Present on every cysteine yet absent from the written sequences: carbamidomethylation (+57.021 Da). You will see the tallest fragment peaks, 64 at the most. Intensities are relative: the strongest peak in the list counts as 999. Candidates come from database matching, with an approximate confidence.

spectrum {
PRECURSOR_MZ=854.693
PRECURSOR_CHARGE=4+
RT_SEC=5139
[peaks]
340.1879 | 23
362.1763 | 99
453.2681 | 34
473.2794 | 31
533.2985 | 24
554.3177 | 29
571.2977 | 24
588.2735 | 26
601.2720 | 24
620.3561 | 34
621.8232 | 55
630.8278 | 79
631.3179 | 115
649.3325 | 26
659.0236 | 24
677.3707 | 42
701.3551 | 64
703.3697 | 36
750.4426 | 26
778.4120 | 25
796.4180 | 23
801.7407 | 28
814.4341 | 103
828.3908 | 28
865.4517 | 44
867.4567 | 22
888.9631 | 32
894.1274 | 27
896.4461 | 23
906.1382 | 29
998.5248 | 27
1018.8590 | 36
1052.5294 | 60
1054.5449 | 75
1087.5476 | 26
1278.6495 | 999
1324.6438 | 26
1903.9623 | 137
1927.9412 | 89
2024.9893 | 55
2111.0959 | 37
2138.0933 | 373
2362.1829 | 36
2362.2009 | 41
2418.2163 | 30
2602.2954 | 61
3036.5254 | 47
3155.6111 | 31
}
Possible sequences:
1. M[+15.9949]ITPELIPSPFAAQGDKDPIPQTSSTGFANLR: very high
Mods: oxidation on M1; Formula: C151H239N39O49S; Calculated monoisotopic mass: 3414.7130 Da; Matched intensity: 81%; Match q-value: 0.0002
Peak labels: PEL internal at 340.19, b3 at 362.18, PELI internal at 453.27, y4 at 473.28, b5 at 588.27, y5 at 620.36, y12-H2O^2 at 630.83, y12-NH3^2 at 631.32, y6 at 677.37, b6 at 701.36, b7-CH4SO at 750.44, y7 at 778.41, b7-H2O at 796.42, b7 at 814.43, y8 at 865.45, b9 at 998.52, y29^3 at 1018.86, y30^3 at 1052.53, y21^2 at 1087.55, y12 at 1278.65, y18 at 1903.96, b18 at 1927.94, b19 at 2024.99, b20 at 2138.09, y23 at 2418.22, y25 at 2602.30, y29-H2O at 3036.53, y30 at 3155.61

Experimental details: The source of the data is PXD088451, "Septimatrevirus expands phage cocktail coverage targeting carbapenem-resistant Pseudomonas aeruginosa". Digestion was done with trypsin. The instrument used was timsTOF HT.